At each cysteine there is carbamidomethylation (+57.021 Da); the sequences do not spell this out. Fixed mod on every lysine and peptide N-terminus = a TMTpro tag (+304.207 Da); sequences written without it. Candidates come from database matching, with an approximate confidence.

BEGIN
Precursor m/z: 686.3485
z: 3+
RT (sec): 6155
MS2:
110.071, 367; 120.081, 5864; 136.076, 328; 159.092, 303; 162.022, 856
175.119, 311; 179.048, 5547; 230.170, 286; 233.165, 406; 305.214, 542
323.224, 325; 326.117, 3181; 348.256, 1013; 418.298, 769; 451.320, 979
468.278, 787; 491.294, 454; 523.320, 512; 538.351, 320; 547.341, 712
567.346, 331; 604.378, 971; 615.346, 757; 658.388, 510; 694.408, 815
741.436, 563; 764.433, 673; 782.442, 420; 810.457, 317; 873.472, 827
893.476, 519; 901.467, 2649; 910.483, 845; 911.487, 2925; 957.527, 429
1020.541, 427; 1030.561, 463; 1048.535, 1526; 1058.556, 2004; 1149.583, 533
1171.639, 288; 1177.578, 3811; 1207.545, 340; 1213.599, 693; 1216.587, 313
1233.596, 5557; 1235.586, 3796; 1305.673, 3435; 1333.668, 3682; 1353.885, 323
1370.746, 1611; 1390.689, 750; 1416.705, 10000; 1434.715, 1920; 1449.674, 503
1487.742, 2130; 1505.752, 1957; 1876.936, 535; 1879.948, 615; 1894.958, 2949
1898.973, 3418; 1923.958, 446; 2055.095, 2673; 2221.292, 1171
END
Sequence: WIHCFEGVTAIIFC
Confidence: 99%
Modified residues: only the fixed ones; Molecular formula: C90[13C]7H142N20[15N]2O23S2; Calculated monoisotopic mass: 2056.0235 Da; Matched intensity: 54%; Backbone bonds with an ion: 11 of 13; Peptide ends: one end was not made by the enzyme; Residues the ladder does not order: G7-V8
Annotation:
  179.05 y1
  326.12 y2
  491.29 b1
  604.38 b2
  741.44 b3
  901.47 b4
  1048.54 b5
  1177.58 b6
  1333.67 b8
  1434.72 b9
  1505.75 b10
  1216.59 b7-H2O
  1416.71 b9-H2O
  1487.74 b10-H2O
  873.47 a4
  1020.54 a5
  1149.58 a6
  1305.67 a8
  110.07 H immonium
  120.08 F immonium
  159.09 W immonium
  305.21 tag ion

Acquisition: Sample source (organism): Rattus norvegicus. Sample conditions: material: hippocampus; time: aged (70 weeks old at start); tmt mix: ethanol gavage and water gavage rats; fraction: 5. Proteolysis was carried out with trypsin. The measurements were made on Q Exactive HF.